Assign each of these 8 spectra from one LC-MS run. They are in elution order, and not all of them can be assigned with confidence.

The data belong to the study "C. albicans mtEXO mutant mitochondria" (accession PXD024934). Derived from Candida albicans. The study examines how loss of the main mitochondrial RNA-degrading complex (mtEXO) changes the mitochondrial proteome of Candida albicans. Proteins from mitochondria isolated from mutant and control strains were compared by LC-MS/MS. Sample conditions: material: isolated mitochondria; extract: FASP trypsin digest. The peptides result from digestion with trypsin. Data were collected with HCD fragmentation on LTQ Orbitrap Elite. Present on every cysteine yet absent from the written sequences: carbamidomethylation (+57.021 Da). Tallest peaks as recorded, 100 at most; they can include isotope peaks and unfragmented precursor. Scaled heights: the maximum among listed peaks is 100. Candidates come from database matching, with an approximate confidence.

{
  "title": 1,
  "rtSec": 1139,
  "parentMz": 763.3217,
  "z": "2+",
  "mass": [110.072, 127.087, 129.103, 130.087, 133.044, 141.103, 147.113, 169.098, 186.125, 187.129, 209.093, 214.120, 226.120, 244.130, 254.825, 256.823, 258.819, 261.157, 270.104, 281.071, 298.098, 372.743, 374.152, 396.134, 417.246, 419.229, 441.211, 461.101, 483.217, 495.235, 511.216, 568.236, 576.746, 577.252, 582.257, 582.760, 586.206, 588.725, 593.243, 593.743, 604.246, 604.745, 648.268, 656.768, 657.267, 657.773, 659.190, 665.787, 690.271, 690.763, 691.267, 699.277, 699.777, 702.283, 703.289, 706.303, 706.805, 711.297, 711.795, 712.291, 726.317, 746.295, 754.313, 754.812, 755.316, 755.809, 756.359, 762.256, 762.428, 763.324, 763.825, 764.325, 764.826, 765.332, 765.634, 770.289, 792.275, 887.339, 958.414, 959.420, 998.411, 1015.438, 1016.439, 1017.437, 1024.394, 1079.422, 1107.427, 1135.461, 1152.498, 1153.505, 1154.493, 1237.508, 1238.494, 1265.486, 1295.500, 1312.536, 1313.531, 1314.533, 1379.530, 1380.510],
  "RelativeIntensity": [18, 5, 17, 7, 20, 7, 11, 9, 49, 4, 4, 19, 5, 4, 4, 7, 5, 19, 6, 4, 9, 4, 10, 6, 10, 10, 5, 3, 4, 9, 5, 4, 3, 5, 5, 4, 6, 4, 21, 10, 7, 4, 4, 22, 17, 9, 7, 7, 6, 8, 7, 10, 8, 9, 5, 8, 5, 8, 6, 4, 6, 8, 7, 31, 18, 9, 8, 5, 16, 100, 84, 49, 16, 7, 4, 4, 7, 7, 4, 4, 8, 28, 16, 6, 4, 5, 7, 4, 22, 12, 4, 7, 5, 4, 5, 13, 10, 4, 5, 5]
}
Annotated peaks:
147.113	y1+ +K
261.157	y2+ +N
419.229	y4+ +SA
756.359	y7+ +SVE(na)
958.414	y9+ +SD
1015.438	y10+ +G
1152.498	y11+ +H
576.746	y11++
1312.536	y12+ +C
656.768	y12++
706.303	y13++ +V
214.120	b2+ +NV
374.152	b3+ +C
511.216	b4+ +H
568.236	b5+ +G
770.289	b7+ +SD
1107.427	b10+ +SVE(na)
1265.486	b12+ +SA
1379.530	b13+ +N
690.271	b13++
129.103	y1-H2O+
130.087	y1-NH3+
244.130	y2-NH3+
998.411	y10-NH3+
1135.461	y11-NH3+
1295.500	y12-NH3+
588.725	b11-H2O++
186.125	a2+
483.217	a4+
1079.422	a10+
754.313	precursor-H2O++
754.812	precursor-NH3++
763.324	precursor++
270.104	internal CH-CO
298.098	internal CH
110.072	imm. H
133.044	imm. C(cam)
187.129	a2+ iso1
657.267	y12++ iso1
657.773	y12++ iso2
706.805	y13++ iso1
755.316	precursor-NH3++ iso1
763.825	precursor++ iso1
764.325	precursor++ iso2
764.826	precursor++ iso3
959.420	y9+ iso1
1016.439	y10+ iso1
1017.437	y10+ iso2
1153.505	y11+ iso1
1313.531	y12+ iso1
1314.533	y12+ iso2
Best candidate: NVCHGSDSVESANK with a sodium ion in place of a proton (+21.982 Da); the site is not settled [90%]

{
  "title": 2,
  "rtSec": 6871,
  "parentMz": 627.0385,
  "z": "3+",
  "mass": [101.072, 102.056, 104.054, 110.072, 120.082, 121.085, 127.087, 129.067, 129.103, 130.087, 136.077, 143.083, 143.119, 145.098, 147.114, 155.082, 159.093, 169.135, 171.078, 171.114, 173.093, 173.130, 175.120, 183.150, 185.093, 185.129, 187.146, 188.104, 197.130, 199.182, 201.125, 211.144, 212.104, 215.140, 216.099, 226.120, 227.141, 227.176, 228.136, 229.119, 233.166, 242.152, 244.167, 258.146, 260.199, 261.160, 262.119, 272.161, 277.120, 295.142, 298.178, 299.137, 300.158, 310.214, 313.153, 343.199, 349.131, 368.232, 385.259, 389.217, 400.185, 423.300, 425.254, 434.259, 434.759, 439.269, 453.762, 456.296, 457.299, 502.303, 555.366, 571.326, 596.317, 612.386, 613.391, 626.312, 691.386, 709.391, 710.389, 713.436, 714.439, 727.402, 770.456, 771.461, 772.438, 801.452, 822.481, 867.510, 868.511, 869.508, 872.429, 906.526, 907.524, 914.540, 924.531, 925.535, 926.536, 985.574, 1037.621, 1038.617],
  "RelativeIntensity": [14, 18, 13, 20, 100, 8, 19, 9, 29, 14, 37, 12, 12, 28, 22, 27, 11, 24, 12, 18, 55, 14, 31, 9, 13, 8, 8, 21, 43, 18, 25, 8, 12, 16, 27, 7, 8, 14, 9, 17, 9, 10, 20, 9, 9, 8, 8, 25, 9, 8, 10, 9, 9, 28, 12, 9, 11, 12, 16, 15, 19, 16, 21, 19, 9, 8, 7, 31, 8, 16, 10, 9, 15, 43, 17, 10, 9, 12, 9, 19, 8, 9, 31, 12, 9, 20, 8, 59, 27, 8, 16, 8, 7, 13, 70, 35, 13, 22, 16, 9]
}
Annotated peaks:
175.120	y1+ +R
385.259	y3+ +PL
456.296	y4+ +A
555.366	y5+ +V
612.386	y6+ +G
713.436	y7+ +T
770.456	y8+ +G
867.510	y9+ +P
434.259	y9++
924.531	y10+ +G
1037.621	y11+ +I
216.099	b2+ +NT
727.402	b7+
368.232	y3-NH3+
439.269	y4-NH3+
425.254	y9-H2O++
906.526	y10-H2O+
453.762	y10-H2O++
299.137	b3-H2O+
400.185	b4-H2O+
709.391	b7-H2O+
822.481	b8-H2O+
188.104	a2+
212.104	internal GPG
228.136	internal GVA
258.146	internal TGV
298.178	internal TPV
300.158	internal TTP
310.214	internal PVI
313.153	internal GPGT
423.300	internal PVIL
434.759	y9++ iso1
457.299	y4+ iso1
613.391	y6+ iso1
710.389	b7-H2O+ iso1
714.439	y7+ iso1
771.461	y8+ iso1
868.511	y9+ iso1
869.508	y9+ iso2
907.524	y10-H2O+ iso1
925.535	y10+ iso1
926.536	y10+ iso2
1038.617	y11+ iso1
Best candidate: NTTTPVILIGPGTGVAPLR with an M+2 precursor [99%]

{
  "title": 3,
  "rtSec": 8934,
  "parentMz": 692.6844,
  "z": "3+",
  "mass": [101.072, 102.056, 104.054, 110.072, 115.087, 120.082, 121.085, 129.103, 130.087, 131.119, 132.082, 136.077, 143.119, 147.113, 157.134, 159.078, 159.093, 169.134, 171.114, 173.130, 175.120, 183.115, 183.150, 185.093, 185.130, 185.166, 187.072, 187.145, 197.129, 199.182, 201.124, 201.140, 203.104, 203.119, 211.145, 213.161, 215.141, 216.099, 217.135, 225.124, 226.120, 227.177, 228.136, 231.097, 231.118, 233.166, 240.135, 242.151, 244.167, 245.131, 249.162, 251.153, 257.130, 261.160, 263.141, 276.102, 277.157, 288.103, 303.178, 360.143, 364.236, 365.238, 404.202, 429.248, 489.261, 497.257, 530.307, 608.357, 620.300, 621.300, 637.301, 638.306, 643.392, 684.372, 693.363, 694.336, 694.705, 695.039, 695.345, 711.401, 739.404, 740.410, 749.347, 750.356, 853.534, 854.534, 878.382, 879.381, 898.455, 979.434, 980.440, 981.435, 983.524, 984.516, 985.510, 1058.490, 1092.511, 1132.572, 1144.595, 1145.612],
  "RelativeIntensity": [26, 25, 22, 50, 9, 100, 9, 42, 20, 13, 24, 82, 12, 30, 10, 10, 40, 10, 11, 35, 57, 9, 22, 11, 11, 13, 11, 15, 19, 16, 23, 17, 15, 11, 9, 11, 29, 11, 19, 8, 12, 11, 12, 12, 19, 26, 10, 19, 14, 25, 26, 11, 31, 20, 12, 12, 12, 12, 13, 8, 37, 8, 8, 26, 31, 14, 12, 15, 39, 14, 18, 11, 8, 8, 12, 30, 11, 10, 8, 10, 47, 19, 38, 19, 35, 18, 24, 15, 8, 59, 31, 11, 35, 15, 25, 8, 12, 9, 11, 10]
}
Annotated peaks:
175.120	y1+ +R
303.178	y2+ +Q
489.261	y3+ +W
245.131	y3++
620.300	y4+ +M
749.347	y5+ +E
878.382	y6+ +E
979.434	y7+ +T
1092.511	y8+ +I
227.177	b2+ +LI
364.236	b3+ +H
608.357	b5+ +PF
739.404	b6+ +M
983.524	b8+ +PF
199.182	a2+
711.401	a6+
360.143	internal TEE
101.072	imm. Q
102.056	imm. E
104.054	imm. M
110.072	imm. H
120.082	imm. F
159.093	imm. W
121.085	imm. F iso1
365.238	b3+ iso1
621.300	y4+ iso1
740.410	b6+ iso1
750.356	y5+ iso1
879.381	y6+ iso1
980.440	y7+ iso1
981.435	y7+ iso2
Best candidate: LIHPFMPFITEEMWQR with an M+1 precursor [99%]

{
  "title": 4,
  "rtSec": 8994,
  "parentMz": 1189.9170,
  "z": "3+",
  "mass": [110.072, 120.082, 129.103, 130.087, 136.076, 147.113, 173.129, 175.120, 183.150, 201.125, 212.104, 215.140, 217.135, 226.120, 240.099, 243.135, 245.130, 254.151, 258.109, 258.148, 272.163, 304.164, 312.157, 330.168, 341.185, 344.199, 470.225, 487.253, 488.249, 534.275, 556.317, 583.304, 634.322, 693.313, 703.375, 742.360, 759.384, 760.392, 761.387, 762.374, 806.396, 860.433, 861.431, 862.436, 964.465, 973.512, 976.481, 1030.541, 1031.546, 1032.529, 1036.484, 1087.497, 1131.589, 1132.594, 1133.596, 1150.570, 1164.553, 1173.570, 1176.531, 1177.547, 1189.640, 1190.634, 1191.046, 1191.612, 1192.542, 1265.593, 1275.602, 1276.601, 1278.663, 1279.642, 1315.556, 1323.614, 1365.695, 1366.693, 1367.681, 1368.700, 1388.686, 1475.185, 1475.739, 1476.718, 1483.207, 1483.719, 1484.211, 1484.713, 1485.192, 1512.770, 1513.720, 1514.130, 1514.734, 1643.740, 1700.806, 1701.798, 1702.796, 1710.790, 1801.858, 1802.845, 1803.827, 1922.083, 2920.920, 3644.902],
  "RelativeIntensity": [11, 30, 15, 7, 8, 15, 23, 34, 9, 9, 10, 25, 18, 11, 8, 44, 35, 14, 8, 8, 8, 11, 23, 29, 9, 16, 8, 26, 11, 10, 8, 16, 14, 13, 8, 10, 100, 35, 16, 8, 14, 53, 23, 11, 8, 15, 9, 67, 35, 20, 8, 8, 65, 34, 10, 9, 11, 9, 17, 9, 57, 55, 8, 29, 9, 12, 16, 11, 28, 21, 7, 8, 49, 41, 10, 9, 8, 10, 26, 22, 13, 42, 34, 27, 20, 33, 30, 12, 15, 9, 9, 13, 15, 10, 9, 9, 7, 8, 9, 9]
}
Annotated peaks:
175.120	y1+ +R
304.164	y2+ +E
534.275	y4+ +MV
759.384	y6+ +PQ
860.433	y7+ +T
973.512	y8+ +L
487.253	y8++
1030.541	y9+ +G
1131.589	y10+ +T
1278.663	y11+ +F
1365.695	y12+ +S
1512.770	y13+ +F
1700.806	y15+ +GM
1801.858	y16+ +T
1483.207	y26++
243.135	b2+ +LE
330.168	b3+ +S
742.360	y6-NH3+
312.157	b3-H2O+
583.304	b6-H2O+
1275.602	b12-H2O+
1388.686	b13-H2O+
215.140	a2+
173.129	internal SL-CO
201.125	internal SL
226.120	internal PQ
240.099	internal EQ-H2O
254.151	internal LGT-H2O
258.109	internal EQ
258.148	internal SLG
272.163	internal LGT
693.313	internal PGTWNH
110.072	imm. H
120.082	imm. F
760.392	y6+ iso1
861.431	y7+ iso1
862.436	y7+ iso2
1031.546	y9+ iso1
1132.594	y10+ iso1
1133.596	y10+ iso2
1276.601	b12-H2O+ iso1
1366.693	y12+ iso1
1483.719	y26++ iso1
1484.211	y26++ iso2
1484.713	y26++ iso3
1701.798	y15+ iso1
1702.796	y15+ iso2
Best candidate: LESLGTPGTWNHITEQTGMFSFTGLTPQMVER with an M+2 precursor [95%]

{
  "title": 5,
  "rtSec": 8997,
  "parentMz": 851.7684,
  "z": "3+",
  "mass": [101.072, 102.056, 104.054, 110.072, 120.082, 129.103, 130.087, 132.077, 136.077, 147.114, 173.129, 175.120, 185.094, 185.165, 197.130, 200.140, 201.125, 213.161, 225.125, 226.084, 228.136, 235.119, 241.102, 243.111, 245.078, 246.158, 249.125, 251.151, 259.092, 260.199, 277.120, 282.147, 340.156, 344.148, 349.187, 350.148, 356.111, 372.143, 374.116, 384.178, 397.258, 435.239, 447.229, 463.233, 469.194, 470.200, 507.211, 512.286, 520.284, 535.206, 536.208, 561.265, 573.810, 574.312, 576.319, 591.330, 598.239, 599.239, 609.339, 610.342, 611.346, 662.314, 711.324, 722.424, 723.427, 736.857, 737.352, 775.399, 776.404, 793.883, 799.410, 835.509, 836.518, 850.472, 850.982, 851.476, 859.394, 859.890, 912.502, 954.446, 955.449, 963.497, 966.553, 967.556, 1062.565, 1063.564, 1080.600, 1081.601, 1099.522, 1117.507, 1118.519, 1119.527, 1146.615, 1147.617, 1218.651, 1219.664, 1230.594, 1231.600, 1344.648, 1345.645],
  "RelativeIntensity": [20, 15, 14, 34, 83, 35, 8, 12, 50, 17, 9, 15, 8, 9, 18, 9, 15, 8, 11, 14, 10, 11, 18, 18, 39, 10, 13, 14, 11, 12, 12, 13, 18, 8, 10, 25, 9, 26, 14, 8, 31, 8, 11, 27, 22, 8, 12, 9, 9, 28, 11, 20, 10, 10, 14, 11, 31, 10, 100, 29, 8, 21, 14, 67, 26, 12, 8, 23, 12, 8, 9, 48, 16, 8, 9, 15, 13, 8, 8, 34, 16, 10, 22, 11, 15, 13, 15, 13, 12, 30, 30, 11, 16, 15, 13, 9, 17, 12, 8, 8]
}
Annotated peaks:
175.120	y1+ +R
349.187	y3+ +SS
561.265	y5+ +PD
662.314	y6+ +T
775.399	y7+ +L
277.120	b2+ +FE
249.125	a2+
102.056	imm. E
120.082	imm. F
776.404	y7+ iso1
Best candidate: FEFGLDGDKIVLVDEVLTPDSSR with an M+2 precursor [65%]; alternatively something unlisted [35%]

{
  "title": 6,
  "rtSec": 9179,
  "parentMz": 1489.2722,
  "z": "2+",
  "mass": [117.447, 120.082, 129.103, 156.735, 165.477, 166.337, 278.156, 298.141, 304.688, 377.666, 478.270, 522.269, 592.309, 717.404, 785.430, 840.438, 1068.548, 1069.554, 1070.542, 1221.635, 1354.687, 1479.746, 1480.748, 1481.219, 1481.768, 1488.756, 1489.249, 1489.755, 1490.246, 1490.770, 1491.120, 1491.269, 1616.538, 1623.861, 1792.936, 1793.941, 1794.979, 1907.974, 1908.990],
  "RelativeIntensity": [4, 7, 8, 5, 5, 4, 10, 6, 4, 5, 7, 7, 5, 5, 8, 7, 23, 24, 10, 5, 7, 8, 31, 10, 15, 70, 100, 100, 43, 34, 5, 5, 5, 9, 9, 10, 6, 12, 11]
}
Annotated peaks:
278.156	y2+ +MK
478.270	y4+ +SI
592.309	y5+ +N
840.438	y7+ +TF
1069.554	y9+ +QT
1354.687	y12+ +GID
298.141	b3+ +APE
785.430	b7+
1068.548	b10+ +PAD
1792.936	b18+
1907.974	b19+ +D
129.103	y1-H2O+
1221.635	b12-NH3+
1479.746	precursor-H2O++
1488.756	precursor++
120.082	imm. F
1489.249	precursor++ iso1
1489.755	precursor++ iso2
1490.246	precursor++ iso3
1793.941	b18+ iso1
1908.990	b19+ iso1
Best candidate: APEALFRPADLGLEAAGIDQTTFNSIMK with an M+1 precursor [90%]

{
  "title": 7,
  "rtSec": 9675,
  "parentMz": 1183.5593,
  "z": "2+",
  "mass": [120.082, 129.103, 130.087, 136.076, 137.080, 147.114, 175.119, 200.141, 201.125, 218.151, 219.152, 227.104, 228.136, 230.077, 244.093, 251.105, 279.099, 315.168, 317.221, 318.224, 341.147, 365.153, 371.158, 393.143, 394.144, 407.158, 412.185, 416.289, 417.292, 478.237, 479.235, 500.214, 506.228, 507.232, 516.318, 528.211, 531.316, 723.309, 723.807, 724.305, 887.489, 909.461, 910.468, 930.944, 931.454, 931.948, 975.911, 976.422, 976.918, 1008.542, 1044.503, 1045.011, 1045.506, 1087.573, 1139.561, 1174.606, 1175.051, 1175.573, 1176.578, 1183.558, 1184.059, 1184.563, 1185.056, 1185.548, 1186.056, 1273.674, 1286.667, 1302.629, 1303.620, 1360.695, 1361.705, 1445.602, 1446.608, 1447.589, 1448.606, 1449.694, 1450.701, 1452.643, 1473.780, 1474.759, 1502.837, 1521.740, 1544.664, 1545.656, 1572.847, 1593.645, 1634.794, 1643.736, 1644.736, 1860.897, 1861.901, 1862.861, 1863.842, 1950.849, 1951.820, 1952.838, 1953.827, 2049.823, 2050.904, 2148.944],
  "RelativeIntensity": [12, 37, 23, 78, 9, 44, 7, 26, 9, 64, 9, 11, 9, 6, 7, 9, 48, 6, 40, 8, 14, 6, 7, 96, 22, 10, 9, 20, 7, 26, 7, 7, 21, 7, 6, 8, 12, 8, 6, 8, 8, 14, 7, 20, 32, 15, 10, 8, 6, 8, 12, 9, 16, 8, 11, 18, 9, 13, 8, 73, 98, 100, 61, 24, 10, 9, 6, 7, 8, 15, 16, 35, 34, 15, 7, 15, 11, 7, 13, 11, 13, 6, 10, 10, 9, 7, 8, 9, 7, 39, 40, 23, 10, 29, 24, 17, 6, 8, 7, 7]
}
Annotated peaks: no assignments
Best candidate: unknown

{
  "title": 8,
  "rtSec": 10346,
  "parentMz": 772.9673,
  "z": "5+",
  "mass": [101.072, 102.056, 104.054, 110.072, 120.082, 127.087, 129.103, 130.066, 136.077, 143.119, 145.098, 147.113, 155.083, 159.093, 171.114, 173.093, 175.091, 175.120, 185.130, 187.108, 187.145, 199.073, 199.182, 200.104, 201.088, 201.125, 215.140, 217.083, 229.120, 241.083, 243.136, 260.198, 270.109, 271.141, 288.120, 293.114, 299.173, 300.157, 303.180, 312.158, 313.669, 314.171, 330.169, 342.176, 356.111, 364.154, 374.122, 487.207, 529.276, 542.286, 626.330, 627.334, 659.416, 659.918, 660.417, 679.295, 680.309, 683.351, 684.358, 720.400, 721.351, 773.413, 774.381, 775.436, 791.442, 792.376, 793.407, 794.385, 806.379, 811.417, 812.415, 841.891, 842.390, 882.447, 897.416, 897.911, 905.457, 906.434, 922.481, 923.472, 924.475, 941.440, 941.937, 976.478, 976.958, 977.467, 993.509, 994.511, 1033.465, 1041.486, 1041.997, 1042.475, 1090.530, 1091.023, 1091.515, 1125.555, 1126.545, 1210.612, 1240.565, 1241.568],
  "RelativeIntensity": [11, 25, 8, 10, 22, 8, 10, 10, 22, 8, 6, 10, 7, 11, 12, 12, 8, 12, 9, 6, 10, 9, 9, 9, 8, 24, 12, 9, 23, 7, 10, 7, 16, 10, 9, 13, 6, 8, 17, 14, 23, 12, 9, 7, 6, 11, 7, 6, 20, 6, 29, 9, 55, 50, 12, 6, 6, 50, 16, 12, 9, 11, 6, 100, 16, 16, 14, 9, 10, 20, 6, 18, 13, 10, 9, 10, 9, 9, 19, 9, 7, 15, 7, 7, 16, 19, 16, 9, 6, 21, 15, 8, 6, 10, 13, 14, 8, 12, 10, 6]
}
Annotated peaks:
175.120	y1+ +R
303.180	y2+ +Q
529.276	y4+ +PE
626.330	y5+ +P
313.669	y5++
683.351	y6+ +G
342.176	y6++
811.417	y7+ +Q
882.447	y8+ +A
1125.555	y10+ +GW
1240.565	y11+ +N(deam)
806.379	y14++ +AYH
841.891	y15++ +A
941.440	y17++ +AQ
976.958	y18++ +A
1041.486	y19++ +E
1091.023	y20++ +V
215.140	b2+ +IT
330.169	b3+ +D
721.351	b6+ +VYE
792.376	b7+ +A
905.457	b8+ +L
793.407	y7-H2O+
794.385	y7-NH3+
680.309	y12-H2O++
897.416	y16-NH3++
312.158	b3-H2O+
187.145	a2+
270.109	internal DTA-H2O
271.141	internal AAQ
288.120	internal DTA
300.157	internal AVE
314.171	internal EAL
356.111	internal EED-H2O
364.154	internal YEA
374.122	internal EED
487.207	internal LEED
101.072	imm. Q
102.056	imm. E
110.072	imm. H
136.077	imm. Y
159.093	imm. W
627.334	y5+ iso1
684.358	y6+ iso1
812.415	y7+ iso1
842.390	y15++ iso1
897.911	y16-NH3++ iso1
941.937	y17++ iso1
977.467	y18++ iso1
1241.568	y11+ iso1
Best candidate: ITDVYEALEEDIDTAVEAAQAAYHN(deam)GWAQGPPEQR with an M+2 precursor [90%]